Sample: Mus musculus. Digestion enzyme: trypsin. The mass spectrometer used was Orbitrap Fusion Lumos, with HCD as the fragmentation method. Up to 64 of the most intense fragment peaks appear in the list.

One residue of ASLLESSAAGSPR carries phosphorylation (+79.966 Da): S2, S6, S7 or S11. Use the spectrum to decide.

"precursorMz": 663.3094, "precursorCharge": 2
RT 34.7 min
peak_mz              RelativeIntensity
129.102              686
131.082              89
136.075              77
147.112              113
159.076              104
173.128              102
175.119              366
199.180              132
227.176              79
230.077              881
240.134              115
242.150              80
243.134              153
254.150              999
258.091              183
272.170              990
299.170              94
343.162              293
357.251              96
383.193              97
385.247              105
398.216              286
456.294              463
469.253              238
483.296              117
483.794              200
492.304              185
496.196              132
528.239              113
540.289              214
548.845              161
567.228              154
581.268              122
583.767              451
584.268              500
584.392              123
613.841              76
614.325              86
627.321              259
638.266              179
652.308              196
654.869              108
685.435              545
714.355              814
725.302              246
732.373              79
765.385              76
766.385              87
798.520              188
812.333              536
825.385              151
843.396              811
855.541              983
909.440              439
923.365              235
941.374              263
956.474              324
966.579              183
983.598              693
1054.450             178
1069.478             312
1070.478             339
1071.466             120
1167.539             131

For y4 at 496.196, y5 at 567.228 and y6 at 638.266, S11 gives a match and placement on S7 gives none. ion(s): y5 at 567.228, y6 at 638.266 and y7 at 725.302 | fits: S11 | does not fit: S6. ion(s): y11²⁺ at 584.268, y8 at 812.333 and y9 at 941.374 | fits: S11 | does not fit: S2. S11 is the site: ASLLESSAAGS[Phospho]PR.

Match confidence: 0.99
Annotated peaks:
  175.119 y1
  272.170 y2
  496.196 y4
  567.228 y5
  638.266 y6
  725.302 y7
  812.333 y8
  941.374 y9
  1167.539 y11
  584.268 y11²⁺
  159.076 b2
  385.247 b4
  1054.450 b11
  398.216 y4-H3PO4
  469.253 y5-H3PO4
  540.289 y6-H3PO4
  627.321 y7-H3PO4
  714.355 y8-H3PO4
  843.396 y9-H3PO4
  923.365 y9-H2O
  254.150 b3-H2O
  956.474 b11-H3PO4
  131.082 a2
  357.251 a4
  614.325 precursor-H3PO4²⁺
  199.180 LL-CO internal
  227.176 LL internal
  243.134 LE internal